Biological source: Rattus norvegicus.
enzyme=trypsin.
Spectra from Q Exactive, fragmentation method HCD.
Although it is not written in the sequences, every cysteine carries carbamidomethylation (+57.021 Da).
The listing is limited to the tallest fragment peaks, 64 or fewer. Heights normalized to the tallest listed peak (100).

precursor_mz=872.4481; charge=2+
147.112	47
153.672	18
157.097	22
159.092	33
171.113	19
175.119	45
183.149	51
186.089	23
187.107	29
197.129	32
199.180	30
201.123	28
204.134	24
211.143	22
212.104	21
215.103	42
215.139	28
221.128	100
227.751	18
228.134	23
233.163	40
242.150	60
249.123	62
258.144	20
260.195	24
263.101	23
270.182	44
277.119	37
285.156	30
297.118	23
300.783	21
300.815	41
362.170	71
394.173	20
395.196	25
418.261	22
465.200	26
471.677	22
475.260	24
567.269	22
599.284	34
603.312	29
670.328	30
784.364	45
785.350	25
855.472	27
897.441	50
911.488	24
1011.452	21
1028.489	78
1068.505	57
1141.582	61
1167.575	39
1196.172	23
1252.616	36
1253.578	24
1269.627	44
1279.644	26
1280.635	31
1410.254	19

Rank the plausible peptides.
VDFLQLMLNAHNNSK (confident, 99%)

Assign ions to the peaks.
147.112: y1, 187.107: a2, 215.103: b2, 362.170: b3, 475.260: b4, 599.284: y5, 603.312: b5, 670.328: y6, 784.364: y7, 897.441: y8, 1011.452: y9-NH3, 1028.489: y9, 1141.582: y10, 1252.616: y11-NH3, 1269.627: y11